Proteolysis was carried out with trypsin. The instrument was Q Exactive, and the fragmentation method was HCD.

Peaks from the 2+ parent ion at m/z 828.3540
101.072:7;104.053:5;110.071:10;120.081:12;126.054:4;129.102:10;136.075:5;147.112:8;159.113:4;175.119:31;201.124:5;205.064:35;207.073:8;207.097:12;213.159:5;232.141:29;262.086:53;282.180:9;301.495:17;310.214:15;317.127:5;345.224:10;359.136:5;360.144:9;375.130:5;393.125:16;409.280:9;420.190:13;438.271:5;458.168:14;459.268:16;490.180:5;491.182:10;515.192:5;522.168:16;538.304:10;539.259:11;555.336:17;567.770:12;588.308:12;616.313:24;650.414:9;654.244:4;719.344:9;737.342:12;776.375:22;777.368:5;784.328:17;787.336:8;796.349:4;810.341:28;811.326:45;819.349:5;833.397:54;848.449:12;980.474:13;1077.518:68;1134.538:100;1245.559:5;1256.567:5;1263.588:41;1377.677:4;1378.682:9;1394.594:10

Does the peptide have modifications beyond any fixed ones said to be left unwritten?
Yes, the peptide bears oxidation on M1.

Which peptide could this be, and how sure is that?
M(ox)GGMEGPFGGMENIGR (prob. 99%)

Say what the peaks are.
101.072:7 [?];104.053:5 [immonium M];110.071:10 [?];120.081:12 [immonium F];126.054:4 [?];129.102:10 [?];136.075:5 [?];147.112:8 [?];159.113:4 [?];175.119:31 [y1];201.124:5 [?];205.064:35 [b2];207.073:8 [?];207.097:12 [?];213.159:5 [?];232.141:29 [y2];262.086:53 [b3];282.180:9 [?];301.495:17 [?];310.214:15 [?];317.127:5 [?];345.224:10 [y3];359.136:5 [?];360.144:9 [?];375.130:5 [?];393.125:16 [b4];409.280:9 [?];420.190:13 [?];438.271:5 [?];458.168:14 [b5-CH4SO];459.268:16 [y4];490.180:5 [?];491.182:10 [?];515.192:5 [b6-CH4SO];522.168:16 [b5];538.304:10 [?];539.259:11 [y10^2];555.336:17 [?];567.770:12 [y11^2];588.308:12 [y5];616.313:24 [?];650.414:9 [?];654.244:4 [?];719.344:9 [y6];737.342:12 [?];776.375:22 [y7];777.368:5 [?];784.328:17 [?];787.336:8 [?];796.349:4 [parent-CH4SO^2];810.341:28 [?];811.326:45 [?];819.349:5 [parent-H2O^2];833.397:54 [y8];848.449:12 [?];980.474:13 [y9];1077.518:68 [y10];1134.538:100 [y11];1245.559:5 [y12-H2O];1256.567:5 [?];1263.588:41 [y12];1377.677:4 [?];1378.682:9 [?];1394.594:10 [?]

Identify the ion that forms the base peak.
Peak m/z 1134.538 -> y11: the last 11 residues (GPFGGMENIGR), charge 1+.

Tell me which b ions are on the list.
b2, b3, b4 and b5.

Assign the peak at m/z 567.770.
You are looking at y11^2 at m/z 567.770, which corresponds to the last 11 residues (GPFGGMENIGR), charge 2+.